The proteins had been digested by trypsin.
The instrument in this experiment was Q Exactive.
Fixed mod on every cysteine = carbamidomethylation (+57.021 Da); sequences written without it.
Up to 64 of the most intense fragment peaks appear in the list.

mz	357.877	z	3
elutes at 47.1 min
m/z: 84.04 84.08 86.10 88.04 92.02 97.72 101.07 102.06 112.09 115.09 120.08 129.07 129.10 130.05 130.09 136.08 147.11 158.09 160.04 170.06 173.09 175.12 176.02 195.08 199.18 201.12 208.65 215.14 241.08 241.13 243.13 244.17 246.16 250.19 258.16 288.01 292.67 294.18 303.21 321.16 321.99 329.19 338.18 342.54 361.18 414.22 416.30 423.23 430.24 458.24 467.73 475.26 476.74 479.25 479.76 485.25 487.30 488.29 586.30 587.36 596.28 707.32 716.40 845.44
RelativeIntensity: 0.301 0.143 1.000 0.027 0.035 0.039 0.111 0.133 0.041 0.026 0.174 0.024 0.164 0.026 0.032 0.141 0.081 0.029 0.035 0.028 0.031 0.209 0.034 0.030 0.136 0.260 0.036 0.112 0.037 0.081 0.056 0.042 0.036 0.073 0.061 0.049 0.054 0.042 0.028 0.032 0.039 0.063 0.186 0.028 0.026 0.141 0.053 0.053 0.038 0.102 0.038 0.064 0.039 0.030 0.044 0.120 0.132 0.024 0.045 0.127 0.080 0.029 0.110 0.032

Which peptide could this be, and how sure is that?
LLEEGNLRK
How sure: high

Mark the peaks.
{"E-H2O immonium": 84.04, "K-NH3 immonium": 84.08, "L/I immonium": 86.10, "E immonium": 102.06, "R-NH3 immonium": 112.09, "y1-H2O+": 129.10, "y1-NH3+": 130.09, "y1+": 147.11, "a2+": 199.18, "y3++": 208.65, "y5++": 294.18, "y2+": 303.21, "y7-H2O++": 414.22, "y3+": 416.30, "y7++": 423.23, "y8++": 479.76, "y5+": 587.36, "y6+": 716.40, "y7+": 845.44}

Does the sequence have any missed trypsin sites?
1 left uncut: after R8.

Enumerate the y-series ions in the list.
y1, y2, y3, y5, y6, y7 and y8.